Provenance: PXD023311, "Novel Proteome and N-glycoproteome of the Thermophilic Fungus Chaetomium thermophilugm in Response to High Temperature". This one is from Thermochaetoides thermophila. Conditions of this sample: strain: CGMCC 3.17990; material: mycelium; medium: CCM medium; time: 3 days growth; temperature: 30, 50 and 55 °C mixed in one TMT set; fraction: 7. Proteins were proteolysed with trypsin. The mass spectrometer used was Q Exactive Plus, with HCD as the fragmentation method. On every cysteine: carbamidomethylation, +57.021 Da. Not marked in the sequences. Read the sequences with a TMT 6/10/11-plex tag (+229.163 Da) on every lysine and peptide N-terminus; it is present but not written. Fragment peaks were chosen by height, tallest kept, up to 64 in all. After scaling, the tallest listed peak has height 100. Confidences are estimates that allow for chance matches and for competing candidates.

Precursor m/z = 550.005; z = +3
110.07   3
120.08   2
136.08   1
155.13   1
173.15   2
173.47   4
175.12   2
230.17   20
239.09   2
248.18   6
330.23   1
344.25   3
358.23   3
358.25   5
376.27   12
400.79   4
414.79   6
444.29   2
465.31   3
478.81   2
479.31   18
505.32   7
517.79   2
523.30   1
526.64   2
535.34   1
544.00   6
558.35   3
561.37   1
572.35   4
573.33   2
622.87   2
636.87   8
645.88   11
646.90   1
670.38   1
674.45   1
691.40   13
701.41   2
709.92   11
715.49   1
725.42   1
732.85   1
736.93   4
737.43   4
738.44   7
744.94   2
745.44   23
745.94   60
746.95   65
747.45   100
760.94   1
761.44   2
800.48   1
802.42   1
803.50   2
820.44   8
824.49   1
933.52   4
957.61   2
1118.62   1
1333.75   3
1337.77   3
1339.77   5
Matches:
- QKIEWEK (0.99)
Mods: only the fixed ones
Formula: C68[13C]12H129N14[15N]3O19
Calculated mass: 1646.9964 Da
Matched intensity: 24%
Bonds covered: 6 of 6
From protein: F-actin-capping protein subunit alpha (CTHT_0041430, P9WF01)
Protein positions: 251-257
Precursor neutral mass: 1646.993 Da
Residues whose order the peaks leave open: none
Marked peaks: 230.17: intact tag, 330.23: a1, 358.23: b1, 358.25: b2^2, 376.27: y1, 414.79: b3^2, 479.31: b4^2, 505.32: y2, 544.00: prec-H2O^3, 572.35: b5^2, 636.87: b6^2, 691.40: y3, 715.49: b2, 820.44: y4, 933.52: y5, 957.61: b4